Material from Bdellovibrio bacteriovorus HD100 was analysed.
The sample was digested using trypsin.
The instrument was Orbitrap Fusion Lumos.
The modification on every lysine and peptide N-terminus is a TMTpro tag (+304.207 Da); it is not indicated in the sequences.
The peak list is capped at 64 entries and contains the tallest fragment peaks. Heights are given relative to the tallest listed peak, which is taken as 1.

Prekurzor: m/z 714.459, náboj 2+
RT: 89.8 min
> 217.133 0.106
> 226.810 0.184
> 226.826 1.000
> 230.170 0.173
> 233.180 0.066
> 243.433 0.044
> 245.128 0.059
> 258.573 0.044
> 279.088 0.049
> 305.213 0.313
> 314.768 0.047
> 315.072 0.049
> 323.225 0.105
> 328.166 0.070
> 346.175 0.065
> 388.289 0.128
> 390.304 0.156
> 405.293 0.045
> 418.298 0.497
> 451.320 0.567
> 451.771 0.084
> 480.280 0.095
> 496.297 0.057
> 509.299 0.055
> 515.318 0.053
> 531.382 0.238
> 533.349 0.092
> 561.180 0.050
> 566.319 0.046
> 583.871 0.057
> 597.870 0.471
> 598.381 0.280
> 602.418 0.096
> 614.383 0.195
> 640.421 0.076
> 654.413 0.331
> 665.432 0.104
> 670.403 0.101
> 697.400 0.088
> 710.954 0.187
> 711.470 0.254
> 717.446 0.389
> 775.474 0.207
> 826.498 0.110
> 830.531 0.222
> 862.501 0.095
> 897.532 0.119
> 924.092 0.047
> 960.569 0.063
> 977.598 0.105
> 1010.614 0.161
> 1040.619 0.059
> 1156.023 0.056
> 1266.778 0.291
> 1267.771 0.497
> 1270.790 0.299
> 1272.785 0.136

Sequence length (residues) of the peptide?
7 amino acid residues.

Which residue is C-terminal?
Lysine, written K.

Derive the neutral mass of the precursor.
Mass (neutral) 1426.903 Da, computed as (m/z − 1.00728) × 2.

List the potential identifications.
LIADLFK
ID confidence: high
Other possibilities: LIGEIFK (very low)

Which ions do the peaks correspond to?
mz,ion
305.213,intact tag
390.304,a1
418.298,b1
451.320,y1
531.382,b2
602.418,b3
711.470,y3
717.446,b4
826.498,y4
830.531,b5
897.532,y5
977.598,b6
1010.614,y6